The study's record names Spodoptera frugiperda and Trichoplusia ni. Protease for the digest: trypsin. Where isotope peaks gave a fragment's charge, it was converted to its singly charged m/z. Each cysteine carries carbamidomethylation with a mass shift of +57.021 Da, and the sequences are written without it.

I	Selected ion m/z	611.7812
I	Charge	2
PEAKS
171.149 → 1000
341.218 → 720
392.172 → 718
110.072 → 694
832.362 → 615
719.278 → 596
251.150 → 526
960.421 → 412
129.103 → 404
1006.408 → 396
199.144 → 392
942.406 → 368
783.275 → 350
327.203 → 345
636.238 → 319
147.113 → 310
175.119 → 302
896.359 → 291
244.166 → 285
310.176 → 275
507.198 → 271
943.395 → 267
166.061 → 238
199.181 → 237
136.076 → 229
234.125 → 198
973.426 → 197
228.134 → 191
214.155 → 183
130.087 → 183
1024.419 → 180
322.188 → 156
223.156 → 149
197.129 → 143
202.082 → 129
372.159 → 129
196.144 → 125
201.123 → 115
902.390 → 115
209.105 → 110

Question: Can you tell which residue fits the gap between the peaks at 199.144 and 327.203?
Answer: Gap: 128.059 | Match: glutamine (Q) | Residue mass: 128.059

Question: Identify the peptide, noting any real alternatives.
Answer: VVQIM[Oxidation]EDGCR
How sure: 99%

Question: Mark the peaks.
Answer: 171.149 a2, 175.119 y1, 199.144 b2, 310.176 b3-17, 327.203 b3, 341.218 int(VQI), 392.172 y3, 507.198 y4, 636.238 y5, 719.278 y6-64, 783.275 y6, 832.362 y7-64, 896.359 y7, 960.421 y8-64, 1006.408 y8-18, 1024.419 y8

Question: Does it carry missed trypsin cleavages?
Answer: There are none.